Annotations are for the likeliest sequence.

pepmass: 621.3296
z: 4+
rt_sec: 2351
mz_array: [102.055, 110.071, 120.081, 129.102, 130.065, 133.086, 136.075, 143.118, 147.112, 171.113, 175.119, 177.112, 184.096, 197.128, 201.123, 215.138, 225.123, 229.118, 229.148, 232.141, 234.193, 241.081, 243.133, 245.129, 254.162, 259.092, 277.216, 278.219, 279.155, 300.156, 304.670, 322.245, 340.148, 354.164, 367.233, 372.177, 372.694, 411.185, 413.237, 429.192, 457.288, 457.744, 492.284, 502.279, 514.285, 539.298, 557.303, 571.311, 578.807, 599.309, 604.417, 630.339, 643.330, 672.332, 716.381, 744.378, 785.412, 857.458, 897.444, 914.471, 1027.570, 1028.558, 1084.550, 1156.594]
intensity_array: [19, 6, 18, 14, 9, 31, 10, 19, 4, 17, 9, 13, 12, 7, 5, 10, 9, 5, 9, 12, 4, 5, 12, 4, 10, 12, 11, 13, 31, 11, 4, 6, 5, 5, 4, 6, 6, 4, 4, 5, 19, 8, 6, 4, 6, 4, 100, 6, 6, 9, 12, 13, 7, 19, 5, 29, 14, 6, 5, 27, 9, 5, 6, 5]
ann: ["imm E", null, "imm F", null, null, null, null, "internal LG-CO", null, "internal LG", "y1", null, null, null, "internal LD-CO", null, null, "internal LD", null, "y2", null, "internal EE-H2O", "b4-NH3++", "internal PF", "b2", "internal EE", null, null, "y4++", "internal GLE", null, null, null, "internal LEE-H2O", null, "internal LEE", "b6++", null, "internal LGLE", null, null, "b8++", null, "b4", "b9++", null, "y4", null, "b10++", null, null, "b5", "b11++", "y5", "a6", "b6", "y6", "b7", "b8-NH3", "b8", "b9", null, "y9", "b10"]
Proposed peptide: RPFTQNLGLEELGIELDPK[+100.0160]GR (99%)
Molecular formula: C109H176N30O36
Mass error: +1.2 ppm
Intensity explained: 66%
Bond coverage: 15 of 20
Taxon: Mus musculus
Order not fixed by the main ion series: R1-P2, F3-T4, G13-E15, P18-K19

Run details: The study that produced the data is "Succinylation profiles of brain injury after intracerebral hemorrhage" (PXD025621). The biological source of the sample is Mus musculus. The sample: strain: C57BL/6; material: brain tissue; treatment: sham (saline injection); time: 3 days after surgery; extract: succinyllysine-enriched peptides. The proteins were cleaved with trypsin. Fragmentation: HCD; instrument: Q Exactive HF.